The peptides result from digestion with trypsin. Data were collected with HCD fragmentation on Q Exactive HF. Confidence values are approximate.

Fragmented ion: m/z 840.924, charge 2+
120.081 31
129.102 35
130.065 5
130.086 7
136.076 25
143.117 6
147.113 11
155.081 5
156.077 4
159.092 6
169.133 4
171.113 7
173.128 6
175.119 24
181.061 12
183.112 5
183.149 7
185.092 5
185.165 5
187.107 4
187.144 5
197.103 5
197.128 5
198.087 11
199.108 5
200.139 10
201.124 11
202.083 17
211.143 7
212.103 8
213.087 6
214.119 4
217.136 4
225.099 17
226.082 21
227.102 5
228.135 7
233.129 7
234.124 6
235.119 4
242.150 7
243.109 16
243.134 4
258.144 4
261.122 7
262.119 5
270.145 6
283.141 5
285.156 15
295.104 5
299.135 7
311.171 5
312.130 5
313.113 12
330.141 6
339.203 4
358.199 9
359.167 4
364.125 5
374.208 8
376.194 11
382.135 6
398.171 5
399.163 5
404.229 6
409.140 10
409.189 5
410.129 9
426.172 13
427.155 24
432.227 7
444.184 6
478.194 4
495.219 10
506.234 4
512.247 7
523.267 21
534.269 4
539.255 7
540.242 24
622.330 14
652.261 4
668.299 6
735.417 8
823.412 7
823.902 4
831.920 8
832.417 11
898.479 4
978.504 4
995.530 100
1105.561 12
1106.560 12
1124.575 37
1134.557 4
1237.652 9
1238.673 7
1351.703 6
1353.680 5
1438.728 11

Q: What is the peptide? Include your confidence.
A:
1. QNSNIEPYLVFSNR | firm, 99%

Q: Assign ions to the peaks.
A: 120.081 (imm. F); 136.076 (imm. Y); 175.119 (y1); 199.108 (internal EP-CO); 200.139 (internal NI-CO); 202.083 (internal NS); 225.099 (b2-H2O); 226.082 (b2-NH3); 227.102 (internal EP); 228.135 (internal NI); 233.129 (internal PY-CO); 243.109 (b2); 243.134 (internal IE); 261.122 (internal PY); 312.130 (b3-H2O); 313.113 (b3-NH3); 330.141 (b3); 359.167 (y3-NH3); 374.208 (internal PYL); 376.194 (y3); 426.172 (b4-H2O); 427.155 (b4-NH3); 444.184 (b4); 506.234 (y4-NH3); 523.267 (y4); 539.255 (b5-H2O); 540.242 (b5-NH3); 622.330 (y5); 668.299 (b6-H2O); 735.417 (y6); 831.920 (precursor-H2O^2); 832.417 (precursor-H2O^2 iso1); 898.479 (y7); 978.504 (y8-NH3); 995.530 (y8); 1106.560 (y9-H2O); 1124.575 (y9); 1237.652 (y10); 1351.703 (y11); 1438.728 (y12)

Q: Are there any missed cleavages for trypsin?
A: Count: 0.